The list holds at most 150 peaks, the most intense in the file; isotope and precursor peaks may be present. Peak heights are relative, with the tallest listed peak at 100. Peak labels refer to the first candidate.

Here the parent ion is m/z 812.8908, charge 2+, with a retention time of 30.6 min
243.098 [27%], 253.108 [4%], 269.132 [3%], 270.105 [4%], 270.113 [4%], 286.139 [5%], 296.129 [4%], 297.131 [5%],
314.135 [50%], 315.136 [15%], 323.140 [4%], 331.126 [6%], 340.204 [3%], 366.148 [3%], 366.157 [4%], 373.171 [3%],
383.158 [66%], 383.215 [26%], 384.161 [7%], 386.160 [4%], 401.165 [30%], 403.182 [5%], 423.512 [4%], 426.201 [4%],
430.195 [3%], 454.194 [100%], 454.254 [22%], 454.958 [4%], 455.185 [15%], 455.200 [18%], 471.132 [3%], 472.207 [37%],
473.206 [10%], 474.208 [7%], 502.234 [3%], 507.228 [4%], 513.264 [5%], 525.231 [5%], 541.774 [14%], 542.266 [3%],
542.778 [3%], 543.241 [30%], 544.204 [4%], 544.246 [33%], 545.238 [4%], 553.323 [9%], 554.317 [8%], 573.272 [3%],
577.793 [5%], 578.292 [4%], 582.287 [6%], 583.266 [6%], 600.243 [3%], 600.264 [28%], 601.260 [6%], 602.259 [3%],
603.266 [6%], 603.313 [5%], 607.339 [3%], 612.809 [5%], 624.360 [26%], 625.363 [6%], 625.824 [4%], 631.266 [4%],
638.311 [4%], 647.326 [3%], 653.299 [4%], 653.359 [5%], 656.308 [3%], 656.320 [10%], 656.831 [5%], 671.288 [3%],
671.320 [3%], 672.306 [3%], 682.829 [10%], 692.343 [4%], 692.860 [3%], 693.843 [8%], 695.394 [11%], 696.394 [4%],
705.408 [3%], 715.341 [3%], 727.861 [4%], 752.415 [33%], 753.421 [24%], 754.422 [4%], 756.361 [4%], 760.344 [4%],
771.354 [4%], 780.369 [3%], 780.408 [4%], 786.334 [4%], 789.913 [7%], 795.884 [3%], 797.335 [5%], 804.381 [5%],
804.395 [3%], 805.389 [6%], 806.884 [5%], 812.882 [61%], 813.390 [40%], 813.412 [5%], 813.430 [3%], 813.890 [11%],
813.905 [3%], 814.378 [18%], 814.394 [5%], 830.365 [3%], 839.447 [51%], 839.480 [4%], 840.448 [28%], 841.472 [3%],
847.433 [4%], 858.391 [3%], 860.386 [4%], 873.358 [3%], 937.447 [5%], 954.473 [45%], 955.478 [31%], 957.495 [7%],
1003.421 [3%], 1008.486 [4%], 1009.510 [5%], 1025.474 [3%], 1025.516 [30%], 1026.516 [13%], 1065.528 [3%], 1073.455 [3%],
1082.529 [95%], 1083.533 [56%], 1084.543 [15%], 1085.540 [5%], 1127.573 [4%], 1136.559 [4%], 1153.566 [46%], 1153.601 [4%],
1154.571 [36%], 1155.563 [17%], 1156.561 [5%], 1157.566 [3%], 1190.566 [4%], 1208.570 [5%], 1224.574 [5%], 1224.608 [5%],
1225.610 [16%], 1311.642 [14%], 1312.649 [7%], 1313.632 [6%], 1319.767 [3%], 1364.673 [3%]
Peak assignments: 383.215 [y3 +AHR]; 454.254 [y4 +A]; 553.323 [y5 +V]; 624.360 [y6 +A]; 695.394 [y7 +A]; 752.415 [y8 +G]; 839.447 [y9 +S]; 954.473 [y10 +D]; 1025.516 [y11 +A]; 513.264 [y11 2+]; 1082.529 [y12 +G]; 541.774 [y12 2+]; 1153.566 [y13 +A]; 1224.608 [y14 +A]; 612.809 [y14 2+]; 1311.642 [y15 +S]; 656.320 [y15 2+]; 756.361 [y17 2+ +EA]; 243.098 [b2 +[Acetyl]-AE]; 314.135 [b3 +A]; 401.165 [b4 +S]; 472.207 [b5 +A]; 543.241 [b6 +A]; 600.264 [b7 +G]; 671.288 [b8 +A]; 786.334 [b9 +D]; 873.358 [b10 +S]; 607.339 [y6-NH3]; 937.447 [y10-NH3]; 1008.486 [y11-NH3]; 1136.559 [y13-NH3]; 647.326 [y15-H2O 2+]; 1364.673 [y16-H2O]; 682.829 [y16-H2O 2+]; 296.129 [b3-H2O]; 383.158 [b4-H2O]; 454.194 [b5-H2O]; 525.231 [b6-H2O]; 653.299 [b8-H2O]; 286.139 [a3]; 373.171 [a4]; 804.381 [parent-NH3 2+]; 331.126 [internal-GADS]; 315.136 [b3 isotope]; 384.161 [b4-H2O isotope]; 625.363 [y6 isotope]; 696.394 [y7 isotope]; 753.421 [y8 isotope]; 754.422 [y8 2nd isotope]; 840.448 [y9 isotope]; 955.478 [y10 isotope]; 1026.516 [y11 isotope]; 1083.533 [y12 isotope]; 1084.543 [y12 2nd isotope]; 1085.540 [y12 3rd isotope]; 1154.571 [y13 isotope]; 1312.649 [y15 isotope]
Proposed peptide: [Acetyl]-AEASAAGADSGAAVAAHR
How sure: 99%
Elemental formula: C65H105N23O26; Mass error: +4.3 ppm; Bond coverage: 15 of 17; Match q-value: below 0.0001; Organism: Homo sapiens; Precursor neutral mass: 1623.767 Da

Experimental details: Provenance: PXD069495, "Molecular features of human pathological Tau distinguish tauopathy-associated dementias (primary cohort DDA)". Sample organism: Homo sapiens. The sample: material: cerebral cortex; clinical group: chronic traumatic encephalopathy; extract: sarkosyl-insoluble fraction. For digestion, trypsin was used. Instrument = timsTOF Pro.